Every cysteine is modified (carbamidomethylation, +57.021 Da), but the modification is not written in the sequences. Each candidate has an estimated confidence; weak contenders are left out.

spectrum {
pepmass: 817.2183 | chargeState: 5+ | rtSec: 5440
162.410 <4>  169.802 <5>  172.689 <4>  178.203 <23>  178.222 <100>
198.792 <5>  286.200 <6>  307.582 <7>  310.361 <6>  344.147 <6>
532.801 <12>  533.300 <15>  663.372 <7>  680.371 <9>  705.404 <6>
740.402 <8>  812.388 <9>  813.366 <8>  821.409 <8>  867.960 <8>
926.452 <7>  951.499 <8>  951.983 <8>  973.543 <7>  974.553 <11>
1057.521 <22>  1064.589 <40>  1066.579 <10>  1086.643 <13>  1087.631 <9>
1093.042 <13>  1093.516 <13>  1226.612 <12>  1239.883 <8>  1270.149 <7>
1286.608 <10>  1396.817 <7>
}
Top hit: AVTLHSAPPVLPADSSSPAVAPDLFWGTYRPHVYFGMK
Reliability: 0.60
Precursor neutral mass: 4081.055 Da
Fragment annotation: 680.37 = b7; 812.39 = y13-H2O²⁺; 821.41 = y13²⁺; 973.54 = b10; 1057.52 = y17²⁺; 1086.64 = b11; 1093.04 = y18²⁺; 1226.61 = y21²⁺; 1270.15 = y22²⁺

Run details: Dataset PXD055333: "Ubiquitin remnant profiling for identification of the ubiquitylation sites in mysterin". The sample analysed here came from Homo sapiens. Experimental condition: strain: HEK293T; material: cells; genotype: mysterin RZ finger mutant (H4509A) overexpression; extract: K-ε-GG ubiquitin remnant peptide enrichment. Enzymatic digestion was performed using trypsin. Instrument = Orbitrap Fusion Lumos; fragmentation = HCD.